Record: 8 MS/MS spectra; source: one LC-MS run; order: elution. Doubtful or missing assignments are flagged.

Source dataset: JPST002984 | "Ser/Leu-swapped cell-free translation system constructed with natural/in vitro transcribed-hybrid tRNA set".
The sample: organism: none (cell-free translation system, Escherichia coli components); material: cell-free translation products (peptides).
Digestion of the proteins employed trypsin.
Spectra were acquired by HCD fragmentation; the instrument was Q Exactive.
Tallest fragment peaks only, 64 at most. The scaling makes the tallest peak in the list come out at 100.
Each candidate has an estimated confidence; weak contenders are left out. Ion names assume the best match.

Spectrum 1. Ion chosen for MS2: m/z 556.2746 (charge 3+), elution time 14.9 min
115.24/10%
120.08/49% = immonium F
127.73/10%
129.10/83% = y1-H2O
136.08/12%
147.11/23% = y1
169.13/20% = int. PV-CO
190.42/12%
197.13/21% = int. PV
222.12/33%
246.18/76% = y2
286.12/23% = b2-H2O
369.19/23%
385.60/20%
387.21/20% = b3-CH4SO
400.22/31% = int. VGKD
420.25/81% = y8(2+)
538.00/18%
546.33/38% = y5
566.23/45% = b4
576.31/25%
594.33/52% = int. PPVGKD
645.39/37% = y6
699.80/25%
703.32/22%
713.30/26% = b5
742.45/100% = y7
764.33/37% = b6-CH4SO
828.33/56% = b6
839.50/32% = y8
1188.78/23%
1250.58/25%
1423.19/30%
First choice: [Formyl]-M[Oxidation]KFDFDPPVGKDVK, probability 90%
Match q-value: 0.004 | Neutral mass: 1665.802 Da

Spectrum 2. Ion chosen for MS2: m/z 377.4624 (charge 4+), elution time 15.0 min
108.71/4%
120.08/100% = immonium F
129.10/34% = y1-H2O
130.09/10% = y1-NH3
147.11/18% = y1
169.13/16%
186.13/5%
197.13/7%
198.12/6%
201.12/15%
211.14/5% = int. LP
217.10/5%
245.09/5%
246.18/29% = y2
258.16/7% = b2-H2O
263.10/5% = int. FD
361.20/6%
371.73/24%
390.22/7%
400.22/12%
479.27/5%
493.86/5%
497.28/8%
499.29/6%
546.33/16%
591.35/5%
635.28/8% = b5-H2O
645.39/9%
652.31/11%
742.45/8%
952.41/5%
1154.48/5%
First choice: KFDFDVILPWVK, probability 60%
Neutral mass: 1505.820 Da

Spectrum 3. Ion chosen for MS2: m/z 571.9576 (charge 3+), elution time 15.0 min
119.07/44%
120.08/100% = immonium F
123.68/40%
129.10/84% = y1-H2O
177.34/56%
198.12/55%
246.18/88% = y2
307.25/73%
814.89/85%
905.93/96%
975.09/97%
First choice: KFDFDNDSPVGKDVK selected as M+3, probability 45%
Neutral mass: 1712.851 Da (M+3 peak)

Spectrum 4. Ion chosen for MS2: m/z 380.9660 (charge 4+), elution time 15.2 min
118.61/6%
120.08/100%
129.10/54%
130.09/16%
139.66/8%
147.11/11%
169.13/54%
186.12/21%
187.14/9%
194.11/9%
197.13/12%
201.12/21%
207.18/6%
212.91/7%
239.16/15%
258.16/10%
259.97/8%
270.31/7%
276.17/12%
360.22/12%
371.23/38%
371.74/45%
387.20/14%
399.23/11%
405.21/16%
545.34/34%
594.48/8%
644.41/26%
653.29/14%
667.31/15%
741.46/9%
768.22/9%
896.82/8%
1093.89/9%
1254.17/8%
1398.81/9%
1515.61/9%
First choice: no reliable match
Neutral mass: 1519.835 Da

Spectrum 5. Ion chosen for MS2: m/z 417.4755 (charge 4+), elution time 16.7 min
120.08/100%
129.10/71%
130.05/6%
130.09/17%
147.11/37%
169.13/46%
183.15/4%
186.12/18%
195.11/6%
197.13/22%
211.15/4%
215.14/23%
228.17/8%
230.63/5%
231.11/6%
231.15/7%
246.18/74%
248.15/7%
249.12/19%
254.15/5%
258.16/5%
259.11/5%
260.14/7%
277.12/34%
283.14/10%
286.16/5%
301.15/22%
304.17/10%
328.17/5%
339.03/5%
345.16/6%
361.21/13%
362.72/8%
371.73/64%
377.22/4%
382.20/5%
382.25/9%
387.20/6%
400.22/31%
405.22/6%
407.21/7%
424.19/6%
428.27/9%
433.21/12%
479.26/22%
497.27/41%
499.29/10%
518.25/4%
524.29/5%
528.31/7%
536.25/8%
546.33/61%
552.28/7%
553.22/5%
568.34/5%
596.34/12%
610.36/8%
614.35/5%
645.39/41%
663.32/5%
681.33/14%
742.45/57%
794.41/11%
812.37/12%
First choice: no peptide assigned
Neutral mass: 1665.873 Da

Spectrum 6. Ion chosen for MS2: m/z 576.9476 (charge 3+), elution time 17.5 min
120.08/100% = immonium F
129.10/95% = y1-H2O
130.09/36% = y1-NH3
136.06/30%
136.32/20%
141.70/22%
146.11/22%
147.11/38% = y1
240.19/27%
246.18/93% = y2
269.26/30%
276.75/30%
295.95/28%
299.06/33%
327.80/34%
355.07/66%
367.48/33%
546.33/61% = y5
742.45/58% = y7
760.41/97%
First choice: KFDFDMDSPVGKDVK selected as M+1, probability 35% or FDFDSFDLPVGKDVK, probability 25% or MKFDFDDSPVGKDVK selected as M+1, probability 25%
The evidence is split between these peptides.
Neutral mass: 1727.821 Da (M+1 peak)

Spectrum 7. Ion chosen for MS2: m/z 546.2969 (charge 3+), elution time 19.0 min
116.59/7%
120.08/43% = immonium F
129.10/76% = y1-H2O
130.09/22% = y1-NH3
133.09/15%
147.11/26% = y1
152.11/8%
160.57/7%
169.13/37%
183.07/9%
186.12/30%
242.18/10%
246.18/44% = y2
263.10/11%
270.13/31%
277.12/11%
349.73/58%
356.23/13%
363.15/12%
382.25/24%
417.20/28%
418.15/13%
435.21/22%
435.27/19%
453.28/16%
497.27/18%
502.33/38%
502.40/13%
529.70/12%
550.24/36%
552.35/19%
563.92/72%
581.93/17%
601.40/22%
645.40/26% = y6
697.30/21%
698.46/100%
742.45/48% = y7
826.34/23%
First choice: KFDFDQLPVGKDVK selected as M+1, probability 85%
Neutral mass: 1635.869 Da (M+1 peak)

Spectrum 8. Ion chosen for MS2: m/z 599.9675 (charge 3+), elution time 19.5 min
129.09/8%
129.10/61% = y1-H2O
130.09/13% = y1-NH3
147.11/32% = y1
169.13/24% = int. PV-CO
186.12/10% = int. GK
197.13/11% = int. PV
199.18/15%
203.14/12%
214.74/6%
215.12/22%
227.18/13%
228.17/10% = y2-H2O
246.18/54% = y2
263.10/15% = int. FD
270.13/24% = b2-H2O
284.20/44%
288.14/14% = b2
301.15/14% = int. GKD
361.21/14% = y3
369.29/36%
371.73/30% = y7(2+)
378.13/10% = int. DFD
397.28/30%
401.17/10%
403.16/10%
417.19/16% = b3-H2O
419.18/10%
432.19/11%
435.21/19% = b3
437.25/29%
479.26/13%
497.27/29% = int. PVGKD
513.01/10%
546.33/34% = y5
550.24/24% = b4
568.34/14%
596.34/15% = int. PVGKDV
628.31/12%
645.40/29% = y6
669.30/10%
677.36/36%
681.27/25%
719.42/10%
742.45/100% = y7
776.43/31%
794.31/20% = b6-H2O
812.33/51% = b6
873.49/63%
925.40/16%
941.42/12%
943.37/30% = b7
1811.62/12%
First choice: [Formyl]-MKFDFDMLPVGKDVK, probability 80%
Neutral mass: 1796.881 Da